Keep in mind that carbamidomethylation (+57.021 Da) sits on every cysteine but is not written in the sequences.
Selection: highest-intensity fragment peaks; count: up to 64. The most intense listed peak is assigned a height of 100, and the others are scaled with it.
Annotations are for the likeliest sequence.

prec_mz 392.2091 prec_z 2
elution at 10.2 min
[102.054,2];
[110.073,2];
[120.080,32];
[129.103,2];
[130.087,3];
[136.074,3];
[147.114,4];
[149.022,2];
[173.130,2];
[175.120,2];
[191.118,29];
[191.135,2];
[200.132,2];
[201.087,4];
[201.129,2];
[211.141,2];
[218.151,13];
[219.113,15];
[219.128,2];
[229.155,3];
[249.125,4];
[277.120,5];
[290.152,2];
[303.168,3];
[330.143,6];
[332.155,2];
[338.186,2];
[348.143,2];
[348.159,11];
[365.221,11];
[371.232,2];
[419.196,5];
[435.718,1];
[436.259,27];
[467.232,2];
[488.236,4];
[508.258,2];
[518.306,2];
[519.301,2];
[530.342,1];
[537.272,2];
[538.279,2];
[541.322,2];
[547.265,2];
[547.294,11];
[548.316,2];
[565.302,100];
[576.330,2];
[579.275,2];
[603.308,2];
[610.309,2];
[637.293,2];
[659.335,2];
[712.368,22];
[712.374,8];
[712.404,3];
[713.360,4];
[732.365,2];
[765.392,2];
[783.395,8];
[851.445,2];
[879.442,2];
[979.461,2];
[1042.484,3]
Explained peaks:
147.114,y1
218.151,y2
365.221,y3
436.259,y4
565.302,y5
712.368,y6
219.113,b2
348.159,b3
419.196,b4
637.293,b6
129.103,y1-H2O
130.087,y1-NH3
547.294,y5-H2O
330.143,b3-H2O
191.118,a2
201.087,int(EA)
249.125,int(FE-CO)
277.120,int(FE)
290.152,int(AFA)
102.054,E immonium
120.080,F immonium
Rank 1: AFEAFAK
Estimated probability: 99%
Modifications: none | Formula: C38H54N8O10 | Theoretical neutral mass: 782.3963 Da | Precursor mass error: +9.4 ppm | Bond coverage: 6 of 6 | From protein: EF-hand domain-containing protein (A0A0K0EMQ9) | Location: 154-160 | Taxon: Strongyloides stercoralis | Order not fixed by the main ion series: none

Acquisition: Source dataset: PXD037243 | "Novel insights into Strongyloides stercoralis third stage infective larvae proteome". The sample under study is from Strongyloides stercoralis. 10,000 iL3 lysed in RapiGest/TEAB with sonication; reduced (TCEP), alkylated (iodoacetamide), trypsin-digested, C18 cleanup. Micro-LC (Halo C18) and nano-LC (PepMap C18) with TripleTOF 5600+ DDA; searched with ProteinPilot/Mascot against S. stercoralis UniProt. Proteins were cut into peptides with trypsin. Acquired on TripleTOF 5600.